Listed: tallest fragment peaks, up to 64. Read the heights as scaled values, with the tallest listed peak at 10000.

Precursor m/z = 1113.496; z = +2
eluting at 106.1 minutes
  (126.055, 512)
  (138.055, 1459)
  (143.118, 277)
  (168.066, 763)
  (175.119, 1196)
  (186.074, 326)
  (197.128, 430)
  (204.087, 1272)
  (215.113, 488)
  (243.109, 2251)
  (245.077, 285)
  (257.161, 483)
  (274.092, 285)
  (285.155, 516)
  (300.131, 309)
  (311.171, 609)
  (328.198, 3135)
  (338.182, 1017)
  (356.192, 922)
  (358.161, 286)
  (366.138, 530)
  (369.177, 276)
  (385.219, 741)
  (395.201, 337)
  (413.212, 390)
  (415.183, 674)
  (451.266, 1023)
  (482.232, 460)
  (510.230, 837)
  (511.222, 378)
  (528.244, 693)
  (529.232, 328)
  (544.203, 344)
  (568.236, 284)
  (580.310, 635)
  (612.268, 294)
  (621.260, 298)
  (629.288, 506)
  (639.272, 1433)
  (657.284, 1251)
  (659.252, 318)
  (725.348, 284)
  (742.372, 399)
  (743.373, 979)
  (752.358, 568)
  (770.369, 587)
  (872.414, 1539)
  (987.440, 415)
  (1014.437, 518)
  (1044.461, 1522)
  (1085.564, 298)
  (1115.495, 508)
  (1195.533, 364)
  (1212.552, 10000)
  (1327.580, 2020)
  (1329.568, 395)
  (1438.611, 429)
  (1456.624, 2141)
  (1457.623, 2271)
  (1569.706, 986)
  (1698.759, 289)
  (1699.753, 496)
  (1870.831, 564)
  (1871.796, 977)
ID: AGGGIGDEIEDPAGDEYELYR (0.50); alternatively AGGGIGDEIEDPAGDEYEIYR (0.50)
Mass alone cannot separate the I and L versions.
Precursor neutral mass: 2224.977 Da
Peak labels for the leading candidate: y1 (175.119), y2 (338.182), y3 (451.266), y4 (580.310), y5 (743.373), y6 (872.414), y7 (987.440), y8 (1044.461), y9 (1115.495), y10 (1212.552), y11 (1327.580), y12 (1456.624), y13 (1569.706), y14 (1698.759), b4 (243.109), b5 (356.192), b6 (413.212), b7 (528.244), b8 (657.284), b9 (770.369), b11 (1014.437), y10-NH3 (1195.533), y12-H2O (1438.611), b6-H2O (395.201), b7-H2O (510.230), b8-H2O (639.272), b9-H2O (752.358), a4 (215.113), a5 (328.198), a6 (385.219), a8 (629.288), a9 (742.372), int(DE) (245.077), int(GGGI) (285.155), int(DEI) (358.161), int(IGDE) (415.183), y12 iso1 (1457.623), y14 iso1 (1699.753)

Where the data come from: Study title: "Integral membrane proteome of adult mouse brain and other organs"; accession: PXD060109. Sample: Mus musculus. The sample: genotype: wild type; material: skeletal muscle; extract: integral membrane fraction (carbonate-extracted); time: adult. enzyme=trypsin.